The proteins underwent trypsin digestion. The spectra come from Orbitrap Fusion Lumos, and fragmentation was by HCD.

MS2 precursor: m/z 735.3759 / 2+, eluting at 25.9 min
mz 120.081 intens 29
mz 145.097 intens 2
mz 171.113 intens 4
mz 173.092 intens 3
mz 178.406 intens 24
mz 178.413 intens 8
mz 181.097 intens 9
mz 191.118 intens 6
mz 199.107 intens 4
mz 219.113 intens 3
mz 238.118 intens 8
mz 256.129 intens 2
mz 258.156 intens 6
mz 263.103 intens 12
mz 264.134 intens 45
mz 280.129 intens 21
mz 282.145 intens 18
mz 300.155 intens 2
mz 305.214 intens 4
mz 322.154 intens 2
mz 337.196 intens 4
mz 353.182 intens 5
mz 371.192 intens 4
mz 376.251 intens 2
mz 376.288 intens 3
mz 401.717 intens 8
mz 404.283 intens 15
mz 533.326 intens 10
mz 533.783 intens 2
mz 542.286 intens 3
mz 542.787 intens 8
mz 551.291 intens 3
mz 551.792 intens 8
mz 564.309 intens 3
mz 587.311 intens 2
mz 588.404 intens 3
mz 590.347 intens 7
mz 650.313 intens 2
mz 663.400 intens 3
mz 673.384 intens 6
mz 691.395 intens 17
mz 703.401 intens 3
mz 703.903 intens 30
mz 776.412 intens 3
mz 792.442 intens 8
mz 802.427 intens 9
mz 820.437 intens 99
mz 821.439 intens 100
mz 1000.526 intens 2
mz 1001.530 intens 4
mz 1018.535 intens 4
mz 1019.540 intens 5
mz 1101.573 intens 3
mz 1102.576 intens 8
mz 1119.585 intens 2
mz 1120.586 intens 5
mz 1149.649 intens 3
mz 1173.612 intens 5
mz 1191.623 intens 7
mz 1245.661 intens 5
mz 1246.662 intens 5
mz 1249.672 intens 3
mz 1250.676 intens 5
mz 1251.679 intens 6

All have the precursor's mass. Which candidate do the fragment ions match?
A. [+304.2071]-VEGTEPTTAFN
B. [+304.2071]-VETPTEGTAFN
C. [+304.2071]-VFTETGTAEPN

Candidate A. For the b and y ions, the match counts are 9 for A, 5 for B and 1 for C.

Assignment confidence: 0.99
Peak identities: immonium F at 120.081, y2-NH3 at 263.103, y2 at 280.129, PTT-H2O internal at 282.145, PTT internal at 300.155, cleaved tag at 305.214, PTTA internal at 371.192, a1 at 376.288, b1 at 404.283, b2 at 533.326, b3 at 590.347, y6 at 650.313, a4 at 663.400, b4-H2O at 673.384, b4 at 691.395, a5 at 792.442, b5-H2O at 802.427, b5 at 820.437, b5 iso1 at 821.439, b7-H2O at 1000.526, b7 at 1018.535, b8-H2O at 1101.573, b8 at 1119.585